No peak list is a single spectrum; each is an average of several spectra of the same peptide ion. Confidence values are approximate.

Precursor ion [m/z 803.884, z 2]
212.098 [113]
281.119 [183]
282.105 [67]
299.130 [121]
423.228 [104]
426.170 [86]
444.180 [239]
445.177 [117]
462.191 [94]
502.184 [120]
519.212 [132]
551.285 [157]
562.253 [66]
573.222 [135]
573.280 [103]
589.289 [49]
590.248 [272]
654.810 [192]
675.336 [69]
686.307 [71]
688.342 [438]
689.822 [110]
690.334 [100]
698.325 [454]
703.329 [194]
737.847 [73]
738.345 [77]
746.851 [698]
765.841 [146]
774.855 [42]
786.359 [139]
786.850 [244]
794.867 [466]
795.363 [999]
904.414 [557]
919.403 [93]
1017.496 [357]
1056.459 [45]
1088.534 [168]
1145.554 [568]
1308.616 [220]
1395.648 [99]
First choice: NPSYGALTDHQFTR, firm
Theoretical neutral mass: 1605.7536 Da
Cleavages seen: 10 of 13
Order not fixed by the main ion series: T8-D9, F12-R14
Identified fragments: p-NH3^2 = 795.36, y13^2 = 746.85, y10 = 1145.55, y7 = 904.41, p-H2O^2 = 794.87, y12^2 = 698.33, y5 = 688.34, y8 = 1017.50, b6 = 590.25, b4-H2O = 444.18, y11 = 1308.62, b7 = 703.33, y11^2 = 654.81, b3-H2O = 281.12, y9 = 1088.53, y4 = 551.29, b8-H2O = 786.36, b6-NH3 = 573.22, b5 = 519.21, b3 = 299.13, b5-NH3 = 502.18, b4-H2O+i = 445.18, b2 = 212.10, y3 = 423.23, y10^2 = 573.28, y12 = 1395.65, b4 = 462.19, b9 = 919.40, y13-NH3^2 = 738.35, y13-H2O^2 = 737.85, b7-NH3 = 686.31, a7 = 675.34, b3-NH3 = 282.11, a6 = 562.25, int PSYGAL = 589.29, b10 = 1056.46

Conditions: The specimen is from Zea mays. Fragment ions were generated by CID.